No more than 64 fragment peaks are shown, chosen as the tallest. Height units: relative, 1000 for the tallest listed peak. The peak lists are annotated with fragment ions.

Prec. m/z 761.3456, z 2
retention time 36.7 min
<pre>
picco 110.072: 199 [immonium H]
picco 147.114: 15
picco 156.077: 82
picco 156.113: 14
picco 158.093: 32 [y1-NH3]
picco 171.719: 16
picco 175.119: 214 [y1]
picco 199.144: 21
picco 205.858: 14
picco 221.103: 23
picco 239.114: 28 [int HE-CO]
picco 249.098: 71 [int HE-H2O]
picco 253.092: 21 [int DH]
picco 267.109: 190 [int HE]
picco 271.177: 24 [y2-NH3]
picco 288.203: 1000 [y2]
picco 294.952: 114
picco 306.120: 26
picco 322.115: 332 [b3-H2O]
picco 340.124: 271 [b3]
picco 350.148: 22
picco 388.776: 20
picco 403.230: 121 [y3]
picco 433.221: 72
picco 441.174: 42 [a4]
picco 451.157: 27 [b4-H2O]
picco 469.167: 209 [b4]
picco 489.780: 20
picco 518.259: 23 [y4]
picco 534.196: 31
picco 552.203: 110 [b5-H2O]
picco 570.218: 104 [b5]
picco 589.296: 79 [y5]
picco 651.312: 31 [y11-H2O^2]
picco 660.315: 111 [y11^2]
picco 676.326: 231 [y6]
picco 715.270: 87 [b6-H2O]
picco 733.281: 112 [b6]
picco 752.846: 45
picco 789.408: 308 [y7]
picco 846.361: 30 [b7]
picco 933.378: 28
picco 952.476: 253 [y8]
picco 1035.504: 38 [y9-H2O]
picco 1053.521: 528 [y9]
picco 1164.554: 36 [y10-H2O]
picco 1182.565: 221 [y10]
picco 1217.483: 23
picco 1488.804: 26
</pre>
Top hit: SDHETYLSADDLR
Est. probability: 0.99
Chemical formula: C63H96N18O26 | Calculated monoisotopic mass: 1520.6743 Da | Mass error: +1.5 ppm | Matched intensity: 89% | Cleavages seen: 11 of 12 | From protein: Serine/threonine-protein phosphatase 2A 55 kDa regulatory subunit B delta isoform (PPP2R2D, Q66LE6) | Protein's organism: Homo sapiens

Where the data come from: The sample was prepared from Homo sapiens. The method of fragmentation was HCD.